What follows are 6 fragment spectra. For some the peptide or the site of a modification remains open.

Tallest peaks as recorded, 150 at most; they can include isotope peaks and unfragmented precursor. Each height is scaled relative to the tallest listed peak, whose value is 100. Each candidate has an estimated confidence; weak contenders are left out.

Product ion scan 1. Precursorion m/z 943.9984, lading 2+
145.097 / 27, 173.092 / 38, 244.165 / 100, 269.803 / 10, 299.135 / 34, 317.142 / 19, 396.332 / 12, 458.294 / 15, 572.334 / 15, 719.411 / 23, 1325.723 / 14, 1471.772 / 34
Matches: {"TAGSVFSEYLIFNTLPK": 0.90}
Mods: none; Chemical formula: C89H135N19O26; Theoretical neutral mass: 1885.9826 Da; Error: -0.2 ppm; Species: Nitrososphaera viennensis
Fragment ions: a2+ at 145.097; b2+ at 173.092; y2+ at 244.165; b4-H2O+ at 299.135; b4+ at 317.142; y4+ at 458.294; y5+ at 572.334; y6+ at 719.411; y12+ at 1471.772

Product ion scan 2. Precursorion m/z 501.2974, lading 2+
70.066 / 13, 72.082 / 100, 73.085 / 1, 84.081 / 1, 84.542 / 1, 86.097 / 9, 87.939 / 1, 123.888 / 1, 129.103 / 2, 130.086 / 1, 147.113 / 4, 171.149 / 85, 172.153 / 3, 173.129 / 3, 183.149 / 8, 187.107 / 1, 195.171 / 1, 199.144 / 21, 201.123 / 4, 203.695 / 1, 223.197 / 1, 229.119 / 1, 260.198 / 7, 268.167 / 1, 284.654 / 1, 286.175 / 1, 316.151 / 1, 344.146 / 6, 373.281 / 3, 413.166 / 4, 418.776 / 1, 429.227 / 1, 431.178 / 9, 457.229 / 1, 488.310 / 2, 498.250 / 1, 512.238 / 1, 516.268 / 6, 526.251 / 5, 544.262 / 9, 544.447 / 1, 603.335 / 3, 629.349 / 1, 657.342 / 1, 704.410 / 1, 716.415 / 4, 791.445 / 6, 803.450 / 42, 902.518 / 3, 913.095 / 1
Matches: {"VVSLDDLIK": 0.99}
Mods: none; Chemical formula: C45H80N10O15; Theoretical neutral mass: 1000.5805 Da; Error: -0.2 ppm; Species: Nitrososphaera viennensis
Fragment ions: V immonium at 72.082; V immonium iso1 at 73.085; K-NH3 immonium at 84.081; L/I immonium at 86.097; y1-H2O+ at 129.103; y1-NH3+ at 130.086; y1+ at 147.113; a2+ at 171.149; a2+ iso1 at 172.153; int(SL-CO) at 173.129; int(VS) at 187.107; b2+ at 199.144; int(SL) at 201.123; int(LD) at 229.119; y2+ at 260.198; b3-H2O+ at 268.167; b3+ at 286.175; int(SLD) at 316.151; int(LDD) at 344.146; y3+ at 373.281; int(SLDD) at 431.178; int(LDDL) at 457.229; y4+ at 488.310; y5+ at 603.335; y6+ at 716.415; y7+ at 803.450; y8+ at 902.518

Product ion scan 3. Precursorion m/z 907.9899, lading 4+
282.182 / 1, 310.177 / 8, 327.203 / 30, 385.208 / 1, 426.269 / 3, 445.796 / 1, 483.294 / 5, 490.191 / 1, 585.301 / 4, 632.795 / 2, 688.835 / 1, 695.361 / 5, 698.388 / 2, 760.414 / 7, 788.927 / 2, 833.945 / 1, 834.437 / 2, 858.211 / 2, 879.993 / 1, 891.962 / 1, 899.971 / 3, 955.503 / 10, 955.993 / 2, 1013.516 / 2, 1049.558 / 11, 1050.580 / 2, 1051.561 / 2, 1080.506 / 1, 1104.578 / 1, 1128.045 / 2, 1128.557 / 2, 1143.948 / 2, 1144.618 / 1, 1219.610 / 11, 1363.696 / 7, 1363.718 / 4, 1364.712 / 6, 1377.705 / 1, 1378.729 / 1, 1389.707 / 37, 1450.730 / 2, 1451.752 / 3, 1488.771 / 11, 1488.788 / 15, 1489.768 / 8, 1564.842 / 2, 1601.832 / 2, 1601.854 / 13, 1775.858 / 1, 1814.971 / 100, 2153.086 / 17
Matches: {"SLPALKRPTISPLSEEGWFGVNTVIDKEEFIR": 0.60}
Fragment ions: y13++ at 760.414; y14++ at 833.945; b17-H2O++ at 879.993; y16++ at 955.503; y8+ at 1049.558; y19++ at 1128.045; y11+ at 1363.718; y11+ iso1 at 1364.712; parent++ at 1814.971

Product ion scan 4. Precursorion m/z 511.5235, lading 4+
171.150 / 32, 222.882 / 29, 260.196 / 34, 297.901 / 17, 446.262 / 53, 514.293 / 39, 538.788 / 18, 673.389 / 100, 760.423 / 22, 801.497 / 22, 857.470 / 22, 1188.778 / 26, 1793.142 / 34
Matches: {"MRPNDKVVVM[Oxidation]PSGAVGEIK": 0.45, "M[Oxidation]RPNDKVVVMPSGAVGEIK": 0.40}
The doubt is over which residue is modified.
Species: Nitrososphaera viennensis
Fragment ions under the best match: y2+ at 260.196; y4+ at 446.262; y7+ at 673.389; y8+ at 760.423; y9+ at 857.470

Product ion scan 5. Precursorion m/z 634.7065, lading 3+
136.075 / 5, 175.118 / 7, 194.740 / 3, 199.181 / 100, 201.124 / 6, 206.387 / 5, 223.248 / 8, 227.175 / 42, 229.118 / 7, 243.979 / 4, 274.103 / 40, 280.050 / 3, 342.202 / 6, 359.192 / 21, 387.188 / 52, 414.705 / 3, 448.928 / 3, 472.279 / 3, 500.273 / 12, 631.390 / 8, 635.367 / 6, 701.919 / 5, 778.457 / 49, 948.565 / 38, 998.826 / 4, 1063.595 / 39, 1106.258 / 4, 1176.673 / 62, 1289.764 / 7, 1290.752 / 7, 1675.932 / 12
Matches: {"ILSADIILDGIFGTGIKR": 0.99}
Mods: none; Chemical formula: C87H148N22O25; Theoretical neutral mass: 1901.0986 Da; Error: -0.5 ppm; Species: Nitrososphaera viennensis
Fragment ions: y1+ at 175.118; a2+ at 199.181; int(LS) at 201.124; b2+ at 227.175; int(DI) at 229.118; int(SAD) at 274.103; int(DII) at 342.202; int(LSAD) at 387.188; a5+ at 472.279; b5+ at 500.273; y6+ at 631.390; y13++ at 701.919; y7+ at 778.457; y9+ at 948.565; y10+ at 1063.595; y11+ at 1176.673; y12+ at 1289.764; y16+ at 1675.932

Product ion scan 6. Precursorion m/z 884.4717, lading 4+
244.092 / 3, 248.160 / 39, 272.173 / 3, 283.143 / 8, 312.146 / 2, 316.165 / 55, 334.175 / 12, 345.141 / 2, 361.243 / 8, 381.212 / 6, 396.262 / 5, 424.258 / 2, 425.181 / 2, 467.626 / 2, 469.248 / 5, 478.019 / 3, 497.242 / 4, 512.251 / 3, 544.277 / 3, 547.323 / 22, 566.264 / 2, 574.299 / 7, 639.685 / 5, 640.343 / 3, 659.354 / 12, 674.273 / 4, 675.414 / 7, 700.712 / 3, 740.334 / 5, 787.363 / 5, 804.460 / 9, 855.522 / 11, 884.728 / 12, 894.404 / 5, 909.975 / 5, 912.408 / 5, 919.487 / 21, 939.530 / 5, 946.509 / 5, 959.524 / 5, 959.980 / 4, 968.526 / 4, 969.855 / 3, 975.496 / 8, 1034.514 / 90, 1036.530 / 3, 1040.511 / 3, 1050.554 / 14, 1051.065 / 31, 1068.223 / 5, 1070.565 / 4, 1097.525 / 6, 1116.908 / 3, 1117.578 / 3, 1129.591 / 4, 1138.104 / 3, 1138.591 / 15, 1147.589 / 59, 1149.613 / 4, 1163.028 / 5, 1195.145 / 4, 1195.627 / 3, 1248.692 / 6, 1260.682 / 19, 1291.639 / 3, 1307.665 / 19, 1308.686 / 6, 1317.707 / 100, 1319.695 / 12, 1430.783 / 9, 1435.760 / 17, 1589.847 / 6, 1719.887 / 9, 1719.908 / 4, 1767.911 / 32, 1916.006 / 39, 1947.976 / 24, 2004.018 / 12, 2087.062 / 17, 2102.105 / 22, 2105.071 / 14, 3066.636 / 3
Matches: {"VSFYNETAKGPIKPSPVMGTIGLIDDEKWITK": 0.99}
Mods: none; Chemical formula: C162H256N38O48S; Theoretical neutral mass: 3533.8480 Da; Error: +2.7 ppm; Species: Nitrososphaera viennensis
Fragment ions: int(NE) at 244.092; y2+ at 248.160; b3-H2O+ at 316.165; b3+ at 334.175; int(NET) at 345.141; y3+ at 361.243; int(PSPV) at 381.212; int(KGPI) at 396.262; int(FYN) at 425.181; b4+ at 497.242; b9-NH3++ at 512.251; y4+ at 547.323; y9++ at 574.299; y11++ at 659.354; y5+ at 675.414; y19+++ at 700.712; b6+ at 740.334; y6+ at 804.460; b8-H2O+ at 894.404; y16++ at 909.975; b8+ at 912.408; y7+ at 919.487; y8+ at 1034.514; b9+ at 1040.511; y19++ at 1050.554; y19++ iso1 at 1051.065; b10+ at 1097.525; y30+++ at 1116.908; y9-H2O+ at 1129.591; b22++ at 1138.104; y9+ at 1147.589; y10+ at 1260.682; b12+ at 1307.665; b25++ at 1308.686; y11+ at 1317.707; y12+ at 1430.783; b13+ at 1435.760; y15+ at 1719.908; y17+ at 1916.006; b19+ at 2004.018; b20-H2O+ at 2087.062; b20+ at 2105.071

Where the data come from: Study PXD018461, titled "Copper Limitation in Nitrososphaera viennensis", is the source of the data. Source species: Nitrososphaera viennensis EN76. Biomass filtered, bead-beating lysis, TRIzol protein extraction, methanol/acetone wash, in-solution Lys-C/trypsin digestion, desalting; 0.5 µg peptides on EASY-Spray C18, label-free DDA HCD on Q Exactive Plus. The protease used was trypsin. The data come from Q Exactive Plus. Fragment m/z values are singly charged equivalents where a charge could be assigned, and as recorded otherwise.